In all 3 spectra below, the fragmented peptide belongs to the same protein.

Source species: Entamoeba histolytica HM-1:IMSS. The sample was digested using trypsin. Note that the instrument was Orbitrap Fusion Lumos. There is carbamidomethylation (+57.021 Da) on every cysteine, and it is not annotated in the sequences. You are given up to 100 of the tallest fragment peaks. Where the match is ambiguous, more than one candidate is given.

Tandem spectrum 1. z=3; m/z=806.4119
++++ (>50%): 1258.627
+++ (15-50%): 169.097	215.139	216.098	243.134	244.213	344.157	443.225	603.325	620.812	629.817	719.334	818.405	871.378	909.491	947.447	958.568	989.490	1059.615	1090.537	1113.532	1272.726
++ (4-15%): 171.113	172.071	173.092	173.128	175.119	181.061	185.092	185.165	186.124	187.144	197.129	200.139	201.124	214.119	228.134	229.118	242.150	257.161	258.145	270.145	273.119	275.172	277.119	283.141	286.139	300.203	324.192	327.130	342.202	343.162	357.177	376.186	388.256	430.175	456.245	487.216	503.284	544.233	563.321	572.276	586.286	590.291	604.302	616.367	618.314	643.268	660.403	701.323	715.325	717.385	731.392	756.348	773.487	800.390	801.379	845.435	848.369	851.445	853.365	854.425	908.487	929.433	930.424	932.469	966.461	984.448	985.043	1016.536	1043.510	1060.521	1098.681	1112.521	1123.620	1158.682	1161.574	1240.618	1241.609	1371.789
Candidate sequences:
1. SQQVFEVELVPATGSNDLDIQK (0.99)
Annotated peaks: 275.172 y2 +QK; 388.256 y3 +I; 503.284 y4 +D; 616.367 y5 +L; 731.392 y6 +D; 845.435 y7 +N; 932.469 y8 +S; 989.490 y9 +G; 1090.537 y10 +T; 1161.574 y11 +A; 1258.627 y12 +P; 629.817 y12++; 216.098 b2 +SQ; 344.157 b3 +Q; 443.225 b4 +V; 590.291 b5 +F; 719.334 b6 +E; 818.405 b7 +V; 947.447 b8 +E; 1060.521 b9 +L; 257.161 y2-H2O; 258.145 y2-NH3; 1240.618 y12-H2O; 1241.609 y12-NH3; 620.812 y12-H2O++; 327.130 b3-NH3; 701.323 b6-H2O; 800.390 b7-H2O; 801.379 b7-NH3; 929.433 b8-H2O; 930.424 b8-NH3; 1043.510 b9-NH3; 169.097 PA internal; 173.092 AT internal; 197.129 VP internal; 200.139 QV-CO internal; 201.124 EV-CO internal; 215.139 EL-CO internal; 228.134 QV internal; 229.118 EV internal; 242.150 IQ internal; 243.134 EL internal; 270.145 PAT internal; 277.119 FE internal; 324.192 VEL-H2O internal; 342.202 VEL internal; 343.162 NDL internal; 357.177 DIQ internal; 376.186 VFE internal

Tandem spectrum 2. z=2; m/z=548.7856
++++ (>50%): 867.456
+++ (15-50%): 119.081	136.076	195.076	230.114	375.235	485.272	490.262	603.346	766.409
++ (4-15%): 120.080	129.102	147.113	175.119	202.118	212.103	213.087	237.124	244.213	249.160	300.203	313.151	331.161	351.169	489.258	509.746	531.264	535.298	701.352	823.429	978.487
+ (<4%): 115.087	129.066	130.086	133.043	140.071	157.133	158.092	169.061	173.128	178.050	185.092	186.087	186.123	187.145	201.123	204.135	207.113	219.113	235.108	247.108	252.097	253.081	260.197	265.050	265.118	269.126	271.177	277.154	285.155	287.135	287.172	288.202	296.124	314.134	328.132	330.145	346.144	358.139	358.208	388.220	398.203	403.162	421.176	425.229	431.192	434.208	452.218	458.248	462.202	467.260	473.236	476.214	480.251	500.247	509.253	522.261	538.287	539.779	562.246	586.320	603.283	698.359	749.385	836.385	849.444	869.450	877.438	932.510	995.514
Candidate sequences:
1. TQTYLDSIR (0.99)
Annotated peaks: 175.119 y1 +R; 288.202 y2 +I; 375.235 y3 +S; 490.262 y4 +D; 603.346 y5 +L; 766.409 y6 +Y; 867.456 y7 +T; 995.514 y8 +Q; 230.114 b2 +TQ; 331.161 b3 +T; 158.092 y1-NH3; 271.177 y2-NH3; 358.208 y3-NH3; 473.236 y4-NH3; 237.124 y4-NH3++; 586.320 y5-NH3; 749.385 y6-NH3; 849.444 y7-H2O; 425.229 y7-H2O++; 978.487 y8-NH3; 489.258 y8-H2O++; 212.103 b2-H2O; 213.087 b2-NH3; 313.151 b3-H2O; 314.134 b3-NH3; 476.214 b4-H2O; 202.118 a2; 539.779 p-H2O++; 173.128 SI-CO internal; 201.123 SI internal; 247.108 TY-H2O internal; 249.160 YL-CO internal; 265.118 TY internal; 277.154 YL internal; 136.076 Imm-Y

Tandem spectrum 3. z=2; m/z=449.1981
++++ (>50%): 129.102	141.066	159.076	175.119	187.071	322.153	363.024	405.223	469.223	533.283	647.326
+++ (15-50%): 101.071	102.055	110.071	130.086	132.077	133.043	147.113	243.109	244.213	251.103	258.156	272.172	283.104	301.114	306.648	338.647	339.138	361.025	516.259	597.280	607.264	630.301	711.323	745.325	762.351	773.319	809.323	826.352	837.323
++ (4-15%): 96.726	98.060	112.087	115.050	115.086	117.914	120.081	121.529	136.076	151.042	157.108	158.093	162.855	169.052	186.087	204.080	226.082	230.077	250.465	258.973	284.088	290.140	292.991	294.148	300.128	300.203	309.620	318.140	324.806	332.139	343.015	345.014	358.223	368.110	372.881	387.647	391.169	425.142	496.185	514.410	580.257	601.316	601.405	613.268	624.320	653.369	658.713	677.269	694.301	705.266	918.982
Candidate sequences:
1. ADNQFM(+15.99)R (0.99)
Annotated peaks: 175.119 y1 +R; 322.153 y2 +M(+15.99); 469.223 y3 +F; 597.280 y4 +Q; 711.323 y5 +N; 826.352 y6 +D; 187.071 b2 +AD; 301.114 b3 +N; 157.108 y1-H2O; 158.093 y1-NH3; 258.156 y2-CH4SO; 405.223 y3-CH4SO; 533.283 y4-CH4SO; 580.257 y4-NH3; 647.326 y5-CH4SO; 694.301 y5-NH3; 762.351 y6-CH4SO; 809.323 y6-NH3; 283.104 b3-H2O; 284.088 b3-NH3; 705.266 b6-H2O; 159.076 a2; 101.071 Imm-Q; 112.087 Imm-R-NH3; 120.081 Imm-F

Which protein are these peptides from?
PIWI, putative (EHI_125650, C4LVV2).

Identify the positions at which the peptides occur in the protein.
SQQVFEVELVPATGSNDLDIQK (115-136), TQTYLDSIR (206-214), ADNQFMR (321-327).

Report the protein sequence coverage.
The peptides cover 38 of the 937 residues, i.e. 4%.